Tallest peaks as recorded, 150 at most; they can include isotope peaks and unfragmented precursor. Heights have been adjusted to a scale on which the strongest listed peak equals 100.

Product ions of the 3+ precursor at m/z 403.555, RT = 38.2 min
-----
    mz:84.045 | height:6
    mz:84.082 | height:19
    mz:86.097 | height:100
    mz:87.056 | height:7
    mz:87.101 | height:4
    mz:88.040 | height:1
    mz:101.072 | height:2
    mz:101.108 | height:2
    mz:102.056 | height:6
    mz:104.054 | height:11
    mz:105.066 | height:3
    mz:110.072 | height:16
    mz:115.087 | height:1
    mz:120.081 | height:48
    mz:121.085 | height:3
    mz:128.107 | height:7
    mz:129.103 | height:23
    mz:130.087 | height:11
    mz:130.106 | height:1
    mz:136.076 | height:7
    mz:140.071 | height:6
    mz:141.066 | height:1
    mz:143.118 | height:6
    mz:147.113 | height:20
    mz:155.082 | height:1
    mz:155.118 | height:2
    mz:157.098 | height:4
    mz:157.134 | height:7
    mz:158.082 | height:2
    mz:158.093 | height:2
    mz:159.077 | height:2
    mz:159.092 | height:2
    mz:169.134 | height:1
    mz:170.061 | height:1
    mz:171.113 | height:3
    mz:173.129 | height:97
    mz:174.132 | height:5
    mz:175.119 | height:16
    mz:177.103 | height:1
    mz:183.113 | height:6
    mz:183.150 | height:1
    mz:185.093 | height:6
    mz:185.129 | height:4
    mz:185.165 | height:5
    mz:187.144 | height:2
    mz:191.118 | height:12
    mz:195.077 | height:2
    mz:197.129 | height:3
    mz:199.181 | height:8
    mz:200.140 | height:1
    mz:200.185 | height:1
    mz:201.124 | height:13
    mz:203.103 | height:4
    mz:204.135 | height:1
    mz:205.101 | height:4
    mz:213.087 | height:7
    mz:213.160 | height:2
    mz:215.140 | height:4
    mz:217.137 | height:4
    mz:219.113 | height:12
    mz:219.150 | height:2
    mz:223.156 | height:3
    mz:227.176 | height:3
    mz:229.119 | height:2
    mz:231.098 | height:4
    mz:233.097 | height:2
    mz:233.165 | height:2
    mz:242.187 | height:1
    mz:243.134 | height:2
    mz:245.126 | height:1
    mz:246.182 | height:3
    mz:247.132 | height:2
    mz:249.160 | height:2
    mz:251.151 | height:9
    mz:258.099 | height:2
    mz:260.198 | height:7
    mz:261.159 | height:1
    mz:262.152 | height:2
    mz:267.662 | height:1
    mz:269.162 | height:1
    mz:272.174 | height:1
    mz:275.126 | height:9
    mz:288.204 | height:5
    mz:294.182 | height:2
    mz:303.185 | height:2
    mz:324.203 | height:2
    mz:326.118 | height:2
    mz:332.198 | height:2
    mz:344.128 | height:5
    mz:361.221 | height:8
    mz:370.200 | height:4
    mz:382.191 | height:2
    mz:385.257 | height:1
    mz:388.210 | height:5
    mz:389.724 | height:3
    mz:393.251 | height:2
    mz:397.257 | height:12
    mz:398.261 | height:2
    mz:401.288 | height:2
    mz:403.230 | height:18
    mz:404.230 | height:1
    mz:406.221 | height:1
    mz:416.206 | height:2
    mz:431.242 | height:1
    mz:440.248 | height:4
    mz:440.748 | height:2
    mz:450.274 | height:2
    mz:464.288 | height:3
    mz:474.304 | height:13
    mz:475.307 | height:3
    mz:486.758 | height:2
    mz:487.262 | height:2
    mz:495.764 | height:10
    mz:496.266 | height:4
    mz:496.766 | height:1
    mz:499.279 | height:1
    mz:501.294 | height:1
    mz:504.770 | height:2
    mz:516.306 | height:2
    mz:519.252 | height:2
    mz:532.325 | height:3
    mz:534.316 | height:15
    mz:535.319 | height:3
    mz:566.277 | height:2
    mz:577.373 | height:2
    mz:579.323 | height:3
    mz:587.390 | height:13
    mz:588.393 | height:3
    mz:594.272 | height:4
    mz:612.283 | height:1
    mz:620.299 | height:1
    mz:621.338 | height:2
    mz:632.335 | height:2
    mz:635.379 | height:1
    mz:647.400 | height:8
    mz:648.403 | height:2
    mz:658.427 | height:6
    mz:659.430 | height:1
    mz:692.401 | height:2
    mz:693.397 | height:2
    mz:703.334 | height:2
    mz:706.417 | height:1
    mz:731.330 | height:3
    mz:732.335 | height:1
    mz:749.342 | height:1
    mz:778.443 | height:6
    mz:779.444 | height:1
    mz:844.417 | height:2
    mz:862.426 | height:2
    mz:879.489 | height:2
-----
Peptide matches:
#1 SIETMIHHLK, probability 0.99
Modifications: none
Bond coverage: 8 of 9
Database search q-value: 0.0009
Neutral mass: 1207.643 Da
Order not shown by the fragments: S1-I2
Peak annotations:
84.05: E-H2O immonium
84.08: K-NH3 immonium
86.10: L/I immonium
87.10: L/I immonium iso1
101.11: K immonium
102.06: E immonium
104.05: M immonium
110.07: H immonium
129.10: y1-H2O
130.09: y1-NH3
130.11: y1-H2O iso1
147.11: y1
173.13: a2
174.13: a2 iso1
183.11: b2-H2O
201.12: b2
203.10: internal-ET-CO
205.10: internal-TM-CO
213.09: internal-ET-H2O
215.14: internal-IE-CO
223.16: internal-IH-CO
231.10: internal-ET
233.10: internal-TM
242.19: y2-H2O
243.13: internal-IE
247.13: internal-HH-CO
251.15: internal-IH
260.20: y2
267.66: y4^2
275.13: internal-HH
324.20: y5^2
382.19: internal-MIH
388.21: internal-IHH
389.72: y6^2
397.26: y3
398.26: y3 iso1
431.24: y7-H2O^2
440.25: y7^2
440.75: y7^2 iso1
495.76: y8-H2O^2
496.27: y8-H2O^2 iso1
496.77: y8-H2O^2 iso2
501.29: internal-IHHL
504.77: y8^2
516.31: y4-H2O
519.25: internal-MIHH
534.32: y4
535.32: y4 iso1
647.40: y5
648.40: y5 iso1
778.44: y6
779.44: y6 iso1
879.49: y7

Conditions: Experimental condition: material: groundwater filter biomass (0.2 µm); setting: karstic carbonate rock aquifer groundwater; extract: phenol-chloroform protein extract, in-gel tryptic digest. For digestion, trypsin was used. Fragment spectra were generated by HCD and measured on Q Exactive HF.